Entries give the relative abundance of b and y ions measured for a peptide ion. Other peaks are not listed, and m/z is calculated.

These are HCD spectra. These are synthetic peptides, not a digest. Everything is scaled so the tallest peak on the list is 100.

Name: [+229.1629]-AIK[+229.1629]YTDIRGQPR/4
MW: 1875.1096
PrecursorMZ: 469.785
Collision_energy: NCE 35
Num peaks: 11
175.119 1 y1+
272.172 1 y2+
301.207 2 b1+
363.722 100 y6++
386.278 3 b3++
414.291 1 b2+
457.252 7 y4+
467.810 2 b4++
518.334 2 b5++
535.656 1 b10+++
575.847 61 b6++

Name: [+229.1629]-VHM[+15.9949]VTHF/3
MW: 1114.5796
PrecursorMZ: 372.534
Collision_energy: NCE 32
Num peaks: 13
166.086 55 y1+
233.652 53 b2++
303.145 45 y2+
307.170 28 b3++
329.239 100 b1+
356.704 11 b4++
404.193 22 y3+
466.298 89 b2+
503.261 10 y4+
613.333 10 b3+
650.297 3 y5+
712.401 9 b4+
813.449 8 b5+

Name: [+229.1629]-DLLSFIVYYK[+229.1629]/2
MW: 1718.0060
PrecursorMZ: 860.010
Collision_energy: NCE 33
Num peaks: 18
345.197 67 b1+
376.276 72 y1+
458.281 68 b2+
539.339 55 y2+
571.365 81 b3+
658.397 66 b4+
702.402 100 y3+
801.471 78 y4+
805.466 72 b5+
914.555 49 y5+
918.550 77 b6+
1017.618 59 b7+
1061.623 42 y6+
1148.655 52 y7+
1180.682 19 b8+
1261.739 28 y8+
1343.745 18 b9+
1374.823 16 y9+